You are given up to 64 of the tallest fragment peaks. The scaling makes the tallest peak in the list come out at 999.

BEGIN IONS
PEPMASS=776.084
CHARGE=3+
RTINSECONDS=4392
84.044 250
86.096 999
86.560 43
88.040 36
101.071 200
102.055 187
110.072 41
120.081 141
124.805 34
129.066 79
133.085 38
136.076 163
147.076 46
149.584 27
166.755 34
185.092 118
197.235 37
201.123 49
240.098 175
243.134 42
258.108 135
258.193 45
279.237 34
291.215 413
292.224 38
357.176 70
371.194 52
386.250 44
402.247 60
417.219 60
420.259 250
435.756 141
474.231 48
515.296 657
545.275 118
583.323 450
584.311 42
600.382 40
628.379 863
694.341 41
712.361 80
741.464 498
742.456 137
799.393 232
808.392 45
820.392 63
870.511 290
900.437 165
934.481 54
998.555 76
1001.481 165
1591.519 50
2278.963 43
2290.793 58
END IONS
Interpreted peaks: y1 +K[+144.1021] at 291.215 | y2 +E at 420.259 | y3 +Y at 583.323 | y4 +E at 712.361 | y5 +S at 799.393 | y6 +T at 900.437 | y7 +T at 1001.481 | b1 +[+144.1021]-I at 258.193 | b2 +Q at 386.250 | b3 +E at 515.296 | b4 +I at 628.379 | b5 +I at 741.464 | b6 +E at 870.511 | b7 +Q at 998.555 | y2-H2O at 402.247 | y4-H2O at 694.341 | a4 at 600.382 | int VT at 201.123 | int QE-H2O at 240.098 | int EI at 243.134 | int QE at 258.108 | int QLD at 357.176 | int QEI at 371.194 | imm E-H2O at 84.044 | imm L/I at 86.096 | imm D at 88.040 | imm Q at 101.071 | imm E at 102.055 | imm Y at 136.076
Call: [+144.1021]-IQEIIEQLDVTTSEYEK[+144.1021], near certain, 99%
Modified residues: an iTRAQ 4-plex tag on the N-terminus and an iTRAQ 4-plex tag on K17
Elemental formula: C97[13C]6H168N22[15N]2O36
Monoisotopic mass: 2325.2195 Da
Intensity explained: 81%
Backbone bonds with an ion: 14 of 16
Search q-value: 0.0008
Order not shown by the fragments: L8-V10

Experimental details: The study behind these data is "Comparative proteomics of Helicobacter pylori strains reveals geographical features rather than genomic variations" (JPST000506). Recorded for this sample: organism: Helicobacter pylori. The protein sample was treated with trypsin for digestion.